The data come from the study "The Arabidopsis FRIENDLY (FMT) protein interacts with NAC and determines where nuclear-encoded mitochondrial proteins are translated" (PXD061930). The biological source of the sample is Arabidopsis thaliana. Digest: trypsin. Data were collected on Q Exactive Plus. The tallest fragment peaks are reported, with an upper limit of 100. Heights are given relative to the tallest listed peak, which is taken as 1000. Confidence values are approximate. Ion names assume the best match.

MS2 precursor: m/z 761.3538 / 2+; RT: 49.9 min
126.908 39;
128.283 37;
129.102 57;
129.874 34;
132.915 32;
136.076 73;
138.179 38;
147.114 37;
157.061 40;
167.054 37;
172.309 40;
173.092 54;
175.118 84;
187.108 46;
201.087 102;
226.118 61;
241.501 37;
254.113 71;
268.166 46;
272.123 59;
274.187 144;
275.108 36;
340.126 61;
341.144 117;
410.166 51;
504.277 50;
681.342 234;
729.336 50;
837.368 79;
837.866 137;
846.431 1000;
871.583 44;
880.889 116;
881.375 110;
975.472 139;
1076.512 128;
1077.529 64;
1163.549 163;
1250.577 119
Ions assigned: a2 (173.092), y1 (175.118), b2 (201.087), b3-H2O (254.113), b3 (272.123), b4-H2O (341.144), y4 (504.277), y8 (846.431), y9 (975.472), y10 (1076.512), y11 (1163.549), y12 (1250.577)
ID: EAASSTEPGTSSLER, 99%
Calculated monoisotopic mass: 1520.6954 Da
Error: -1.6 ppm
Explained intensity: 54%
Bonds covered: 8 of 14
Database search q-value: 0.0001
Observed mass: 1520.693 Da